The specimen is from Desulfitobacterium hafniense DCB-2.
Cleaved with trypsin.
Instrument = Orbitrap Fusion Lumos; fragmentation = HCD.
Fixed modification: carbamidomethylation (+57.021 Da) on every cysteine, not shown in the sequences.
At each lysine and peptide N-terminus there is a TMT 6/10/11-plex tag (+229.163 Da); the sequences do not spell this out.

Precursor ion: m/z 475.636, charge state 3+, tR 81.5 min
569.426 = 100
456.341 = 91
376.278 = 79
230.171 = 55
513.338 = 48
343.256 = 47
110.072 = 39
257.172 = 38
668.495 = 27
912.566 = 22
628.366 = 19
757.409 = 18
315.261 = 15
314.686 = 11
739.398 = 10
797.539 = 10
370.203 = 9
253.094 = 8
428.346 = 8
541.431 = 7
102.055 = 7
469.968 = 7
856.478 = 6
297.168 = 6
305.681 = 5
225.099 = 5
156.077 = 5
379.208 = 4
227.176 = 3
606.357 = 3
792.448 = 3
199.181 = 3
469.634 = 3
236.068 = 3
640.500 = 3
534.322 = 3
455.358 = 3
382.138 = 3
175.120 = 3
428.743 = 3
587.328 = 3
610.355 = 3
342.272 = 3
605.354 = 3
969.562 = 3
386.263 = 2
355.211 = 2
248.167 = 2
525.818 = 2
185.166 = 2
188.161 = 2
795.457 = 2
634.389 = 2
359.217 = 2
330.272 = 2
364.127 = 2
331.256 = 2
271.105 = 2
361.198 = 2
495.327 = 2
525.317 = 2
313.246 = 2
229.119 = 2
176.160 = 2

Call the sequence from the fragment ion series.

Charge 3+ and m/z 475.636 put the neutral mass of the precursor at 1423.886 Da.

For the y series, read from the C-terminus and start from water plus a proton (19.018):
y1 376.278: +357.260 = K(+229.16)
y2 513.338: +137.060 = H
y3 628.366: +115.028 = D
y4 757.409: +129.043 = E
y5 856.478: +99.069 = V
y6 969.562: +113.084 = L/I
Between the last y ion and the whole peptide (MH+): 455.33 = tentatively L/I + L/I, after taking off the terminal +229.16

b series, read from the N-terminus, beginning at a proton (1.007):
b1 343.256: +342.249 = L/I with the terminal +229.16
b2 456.341: +113.085 = L/I
b3 569.426: +113.085 = L/I
b4 668.495: +99.069 = V
b5 797.539: +129.044 = E
b6 912.566: +115.027 = D
Delta (MH+ - H2O - last b): 494.32 = tentatively H + K(+229.16), order unknown

Matched peptide: IILVEDHK. Calculated mass: 1423.880 Da. The mass differences alone cannot distinguish L from I.

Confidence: confident
Assigned peaks: b3 569.426, b2 456.341, y1 376.278, intact tag 230.171, y2 513.338, b1 343.256, imm H 110.072, y2(2+) 257.172, b4 668.495, b6 912.566, y3 628.366, y4 757.409, a1 315.261, y3(2+) 314.686, y4-H2O 739.398, b5 797.539, y4-H2O(2+) 370.203, int DH 253.094, a2 428.346, a3 541.431, imm E 102.055, y5 856.478, y3-H2O(2+) 305.681, int DH-CO 225.099, y4(2+) 379.208, int IL 227.176, int IL-CO 199.181, prec-H2O(3+) 469.634, a4 640.500, int EDH 382.138, y5(2+) 428.743, y3-H2O 610.355, y6 969.562, b7(2+) M+1 525.818, int EDH-H2O 364.127, y2-H2O 495.327, b7(2+) 525.317, int VE 229.119